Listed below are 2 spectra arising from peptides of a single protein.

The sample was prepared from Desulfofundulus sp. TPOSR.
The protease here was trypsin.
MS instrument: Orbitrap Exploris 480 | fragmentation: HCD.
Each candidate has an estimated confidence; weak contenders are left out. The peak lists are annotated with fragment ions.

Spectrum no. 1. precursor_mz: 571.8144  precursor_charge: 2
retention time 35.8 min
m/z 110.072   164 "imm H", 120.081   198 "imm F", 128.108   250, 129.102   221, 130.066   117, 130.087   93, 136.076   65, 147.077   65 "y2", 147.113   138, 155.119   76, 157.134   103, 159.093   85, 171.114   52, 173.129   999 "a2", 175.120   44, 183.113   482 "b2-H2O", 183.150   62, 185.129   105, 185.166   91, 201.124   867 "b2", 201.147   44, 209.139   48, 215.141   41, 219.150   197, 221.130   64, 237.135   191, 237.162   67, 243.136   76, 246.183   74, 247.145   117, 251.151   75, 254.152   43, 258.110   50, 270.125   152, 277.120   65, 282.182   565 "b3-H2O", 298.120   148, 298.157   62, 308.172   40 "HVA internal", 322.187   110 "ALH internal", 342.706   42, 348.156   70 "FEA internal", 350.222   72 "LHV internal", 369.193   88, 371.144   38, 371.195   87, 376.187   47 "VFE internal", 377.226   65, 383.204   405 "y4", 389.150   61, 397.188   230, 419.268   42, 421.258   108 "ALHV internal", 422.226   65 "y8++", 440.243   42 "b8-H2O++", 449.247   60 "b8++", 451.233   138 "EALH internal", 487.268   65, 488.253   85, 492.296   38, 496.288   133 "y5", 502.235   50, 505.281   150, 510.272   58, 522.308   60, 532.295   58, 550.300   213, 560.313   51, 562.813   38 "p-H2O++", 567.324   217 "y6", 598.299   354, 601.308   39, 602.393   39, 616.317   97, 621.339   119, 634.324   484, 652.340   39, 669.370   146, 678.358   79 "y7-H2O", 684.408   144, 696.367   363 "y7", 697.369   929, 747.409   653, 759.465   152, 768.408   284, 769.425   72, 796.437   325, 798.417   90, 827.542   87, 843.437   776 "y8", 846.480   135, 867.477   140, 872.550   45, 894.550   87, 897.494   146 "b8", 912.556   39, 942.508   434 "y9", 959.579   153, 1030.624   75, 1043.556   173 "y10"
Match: VTVFEALHVAG
Confidence: 99%
Lower-ranked matches: none

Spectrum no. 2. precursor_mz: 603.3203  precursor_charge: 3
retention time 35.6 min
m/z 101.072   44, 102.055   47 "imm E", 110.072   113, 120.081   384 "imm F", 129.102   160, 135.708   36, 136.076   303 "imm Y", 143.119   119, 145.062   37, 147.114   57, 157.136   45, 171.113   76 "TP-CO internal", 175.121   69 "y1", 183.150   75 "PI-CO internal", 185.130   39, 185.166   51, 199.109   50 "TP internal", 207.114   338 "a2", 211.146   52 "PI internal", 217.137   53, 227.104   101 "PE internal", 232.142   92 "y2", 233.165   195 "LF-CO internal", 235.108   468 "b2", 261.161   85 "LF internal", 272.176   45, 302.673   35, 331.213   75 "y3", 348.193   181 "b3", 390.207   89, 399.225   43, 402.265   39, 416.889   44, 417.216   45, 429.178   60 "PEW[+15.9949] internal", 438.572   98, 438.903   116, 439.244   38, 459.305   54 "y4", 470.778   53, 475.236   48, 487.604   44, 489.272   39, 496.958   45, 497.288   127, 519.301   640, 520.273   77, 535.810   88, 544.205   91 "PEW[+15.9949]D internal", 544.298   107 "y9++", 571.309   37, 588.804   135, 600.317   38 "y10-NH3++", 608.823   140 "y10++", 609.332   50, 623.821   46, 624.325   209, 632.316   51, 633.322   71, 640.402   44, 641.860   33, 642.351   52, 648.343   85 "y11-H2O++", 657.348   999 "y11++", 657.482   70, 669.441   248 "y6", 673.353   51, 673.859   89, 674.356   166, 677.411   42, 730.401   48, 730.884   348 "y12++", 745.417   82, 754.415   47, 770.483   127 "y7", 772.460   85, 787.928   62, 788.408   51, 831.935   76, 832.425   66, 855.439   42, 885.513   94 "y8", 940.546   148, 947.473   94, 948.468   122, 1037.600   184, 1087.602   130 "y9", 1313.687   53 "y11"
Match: AYLFPEW[+15.9949]DTPIKVGR
Confidence: 90%
Lower-ranked matches: none

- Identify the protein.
  Glutamate synthase (NADPH/NADH) small chain (SAMN02745219_02206, A0A1M6I5E3, Desulfofundulus thermosubterraneus).

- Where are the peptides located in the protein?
  VTVFEALHVAG (169-179), AYLFPEWDTPIKVGR (271-285).

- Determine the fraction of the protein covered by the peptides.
  The protein has 469 residues and they cover 26 of them (6%).